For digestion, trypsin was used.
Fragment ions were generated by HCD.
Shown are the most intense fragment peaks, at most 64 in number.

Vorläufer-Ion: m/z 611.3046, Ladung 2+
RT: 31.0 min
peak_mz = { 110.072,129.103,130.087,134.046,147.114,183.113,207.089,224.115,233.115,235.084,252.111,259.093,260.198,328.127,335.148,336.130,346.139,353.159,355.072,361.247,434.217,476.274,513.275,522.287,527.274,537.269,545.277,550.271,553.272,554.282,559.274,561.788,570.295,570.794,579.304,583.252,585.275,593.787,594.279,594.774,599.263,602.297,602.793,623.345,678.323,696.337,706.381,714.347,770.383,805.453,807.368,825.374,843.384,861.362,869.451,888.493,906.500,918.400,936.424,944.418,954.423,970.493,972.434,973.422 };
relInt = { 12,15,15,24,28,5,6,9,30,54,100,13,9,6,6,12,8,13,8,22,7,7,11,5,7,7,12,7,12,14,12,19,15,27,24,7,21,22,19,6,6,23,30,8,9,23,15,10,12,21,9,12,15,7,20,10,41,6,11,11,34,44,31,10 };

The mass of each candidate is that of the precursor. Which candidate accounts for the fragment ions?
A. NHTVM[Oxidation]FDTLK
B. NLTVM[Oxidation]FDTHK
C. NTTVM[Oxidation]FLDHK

NHTVM[Oxidation]FDTLK, listed as A. Matched b and y fragment ions: 13 for A, 2 for B and 2 for C.

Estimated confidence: confident
Labelled peaks: 147.114 y1; 260.198 y2; 361.247 y3; 476.274 y4; 623.345 y5; 770.383 y6; 869.451 y7; 970.493 y8; 554.282 y9^2; 252.111 b2; 353.159 b3; 599.263 b5; 861.362 b7; 129.103 y1-H2O; 130.087 y1-NH3; 706.381 y6-CH4SO; 805.453 y7-CH4SO; 906.500 y8-CH4SO; 522.287 y9-CH4SO^2; 545.277 y9-H2O^2; 235.084 b2-NH3; 335.148 b3-H2O; 336.130 b3-NH3; 434.217 b4-H2O; 224.115 a2; 579.304 p-CH4SO^2; 602.297 p-H2O^2; 602.793 p-NH3^2; 110.072 immonium H